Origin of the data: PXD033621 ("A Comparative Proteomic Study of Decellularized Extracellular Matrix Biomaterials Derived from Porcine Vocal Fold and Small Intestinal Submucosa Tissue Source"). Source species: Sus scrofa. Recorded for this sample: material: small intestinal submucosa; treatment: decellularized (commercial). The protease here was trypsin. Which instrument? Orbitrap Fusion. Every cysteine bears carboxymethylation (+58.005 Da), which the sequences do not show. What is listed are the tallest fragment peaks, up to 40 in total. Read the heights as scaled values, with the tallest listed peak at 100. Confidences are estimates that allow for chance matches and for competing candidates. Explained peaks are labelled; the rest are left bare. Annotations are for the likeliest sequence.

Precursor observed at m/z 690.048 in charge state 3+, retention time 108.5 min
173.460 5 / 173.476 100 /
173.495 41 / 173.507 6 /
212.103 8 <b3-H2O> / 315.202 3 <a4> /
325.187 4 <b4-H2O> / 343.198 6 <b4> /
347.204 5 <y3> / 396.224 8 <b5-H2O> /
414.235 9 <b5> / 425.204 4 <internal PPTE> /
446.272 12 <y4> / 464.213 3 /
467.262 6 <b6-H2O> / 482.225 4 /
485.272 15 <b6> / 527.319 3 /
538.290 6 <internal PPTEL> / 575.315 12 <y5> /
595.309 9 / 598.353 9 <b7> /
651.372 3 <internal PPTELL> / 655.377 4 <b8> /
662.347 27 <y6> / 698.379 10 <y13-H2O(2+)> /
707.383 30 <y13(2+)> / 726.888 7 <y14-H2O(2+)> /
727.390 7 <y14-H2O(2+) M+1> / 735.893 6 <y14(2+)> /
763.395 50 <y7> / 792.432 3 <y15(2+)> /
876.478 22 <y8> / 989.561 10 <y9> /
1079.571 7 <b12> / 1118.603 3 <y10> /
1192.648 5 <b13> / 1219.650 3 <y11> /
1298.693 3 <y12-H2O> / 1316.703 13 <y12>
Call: ASALAAIGPPTELLTSEVTAR - 99%
Elemental formula: C90H154N24O31
Backbone bonds with an ion: 15 of 20
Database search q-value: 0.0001
Order not fixed by the main ion series: A1-L4, T19-R21